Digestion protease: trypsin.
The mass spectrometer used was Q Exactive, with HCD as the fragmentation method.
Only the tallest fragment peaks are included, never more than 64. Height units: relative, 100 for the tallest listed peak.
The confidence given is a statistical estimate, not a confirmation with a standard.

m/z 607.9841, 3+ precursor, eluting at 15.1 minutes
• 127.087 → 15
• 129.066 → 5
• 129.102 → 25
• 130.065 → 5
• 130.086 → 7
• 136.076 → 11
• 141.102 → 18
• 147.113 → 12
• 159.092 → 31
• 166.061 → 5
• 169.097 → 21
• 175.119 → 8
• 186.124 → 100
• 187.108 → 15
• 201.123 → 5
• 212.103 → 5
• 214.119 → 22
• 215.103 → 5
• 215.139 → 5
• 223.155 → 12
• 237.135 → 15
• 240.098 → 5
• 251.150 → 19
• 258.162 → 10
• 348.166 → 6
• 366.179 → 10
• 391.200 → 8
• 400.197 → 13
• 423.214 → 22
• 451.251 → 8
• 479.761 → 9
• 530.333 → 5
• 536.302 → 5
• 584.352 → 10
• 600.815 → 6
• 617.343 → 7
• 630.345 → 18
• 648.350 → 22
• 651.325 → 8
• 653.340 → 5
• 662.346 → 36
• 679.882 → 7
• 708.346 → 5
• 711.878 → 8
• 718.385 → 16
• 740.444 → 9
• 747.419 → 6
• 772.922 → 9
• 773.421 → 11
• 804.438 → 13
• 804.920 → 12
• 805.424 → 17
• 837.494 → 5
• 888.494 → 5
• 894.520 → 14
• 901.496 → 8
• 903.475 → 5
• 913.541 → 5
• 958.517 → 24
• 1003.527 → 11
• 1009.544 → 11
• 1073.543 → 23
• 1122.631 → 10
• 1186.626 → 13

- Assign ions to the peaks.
  - 147.113: y1
- 391.200: y3
- 648.350: y5
- 747.419: y6
- 804.438: y7
- 901.496: y8
- 451.251: y8++
- 958.517: y9
- 479.761: y9++
- 1073.543: y10
- 1186.626: y11
- 662.346: y12++
- 711.878: y13++
- 804.920: y14++
- 214.119: b2
- 400.197: b3
- 129.102: y1-H2O
- 130.086: y1-NH3
- 584.352: y5-CH4SO
- 630.345: y5-H2O
- 740.444: y7-CH4SO
- 837.494: y8-CH4SO
- 894.520: y9-CH4SO
- 1009.544: y10-CH4SO
- 1122.631: y11-CH4SO
- 653.340: y12-H2O++
- 679.882: y13-CH4SO++
- 772.922: y14-CH4SO++
- 186.124: a2
- 201.123: internal-VT
- 212.103: internal-GPG
- 223.155: internal-HL-CO
- 237.135: internal-VH
- 251.150: internal-HL
- 366.179: internal-HLD
- 423.214: internal-WVH
- 536.302: internal-WVHL
- 159.092: imm(W)
- 773.421: y14-CH4SO++ iso1
- 805.424: y14++ iso1

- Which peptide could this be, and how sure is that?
    NVWVHLDGPGVTRPM(ox)K (99%)

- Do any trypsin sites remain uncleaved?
  No missed cleavages.

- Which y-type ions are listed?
  y1, y3, y5, y6, y7, y8, y9, y10, y11, y12, y13 and y14.

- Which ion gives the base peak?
  Ion: a2. m/z: 186.124. Corresponds to the first 2 residues (NV), charge 1+, minus CO.

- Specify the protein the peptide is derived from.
  Coagulation factor XIII A chain (F13A1, P00488), residues 663 to 678.